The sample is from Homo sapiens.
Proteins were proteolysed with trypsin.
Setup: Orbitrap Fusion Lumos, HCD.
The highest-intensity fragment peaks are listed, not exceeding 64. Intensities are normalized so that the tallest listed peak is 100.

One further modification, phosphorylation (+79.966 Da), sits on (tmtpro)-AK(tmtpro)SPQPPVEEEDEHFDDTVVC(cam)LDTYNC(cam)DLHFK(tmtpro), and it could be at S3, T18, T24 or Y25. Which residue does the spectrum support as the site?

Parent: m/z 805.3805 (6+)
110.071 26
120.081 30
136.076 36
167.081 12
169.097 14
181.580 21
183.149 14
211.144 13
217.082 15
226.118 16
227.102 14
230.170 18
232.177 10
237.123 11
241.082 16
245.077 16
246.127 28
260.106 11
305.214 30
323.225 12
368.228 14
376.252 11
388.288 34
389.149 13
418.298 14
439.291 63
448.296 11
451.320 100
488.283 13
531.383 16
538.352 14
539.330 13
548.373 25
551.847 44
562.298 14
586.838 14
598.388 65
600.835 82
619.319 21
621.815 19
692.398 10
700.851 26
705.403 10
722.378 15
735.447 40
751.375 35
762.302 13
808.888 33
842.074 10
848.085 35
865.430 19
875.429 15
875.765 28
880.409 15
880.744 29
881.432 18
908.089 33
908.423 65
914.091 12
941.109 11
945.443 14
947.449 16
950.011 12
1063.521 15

With the modification at S3, the peptide reads (tmtpro)-AK(tmtpro)S(ph)PQPPVEEEDEHFDDTVVC(cam)LDTYNC(cam)DLHFK(tmtpro). Take b3++ at 488.283, b5++ at 600.835 and b17+++ at 880.409: this evidence fits S3 and not T18. Looking at b5++ at 600.835, y9++ at 751.375 and y10++ at 808.888, the match is with S3, not with T24. S3 accounts for b5++ at 600.835, y9++ at 751.375 and y10++ at 808.888, which Y25 cannot do.

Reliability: 90%
Explained peaks: 110.071 = H immonium; 120.081 = F immonium; 136.076 = Y immonium; 217.082 = internal DT; 226.118 = internal PQ; 245.077 = internal ED; 260.106 = internal VC(cam); 305.214 = whole tag; 368.228 = y3++; 376.252 = b1; 389.149 = internal C(cam)LD; 439.291 = b3-H3PO4++; 451.320 = y1; 488.283 = b3++; 551.847 = b5-H3PO4++; 562.298 = y6++; 598.388 = y2; 600.835 = b5++; 619.319 = y7++; 700.851 = y8++; 735.447 = y3; 751.375 = y9++; 808.888 = y10++; 842.074 = b16+++; 865.430 = y11++; 880.409 = b17+++; 880.744 = b17+++ M+1; 914.091 = b18+++; 945.443 = y12++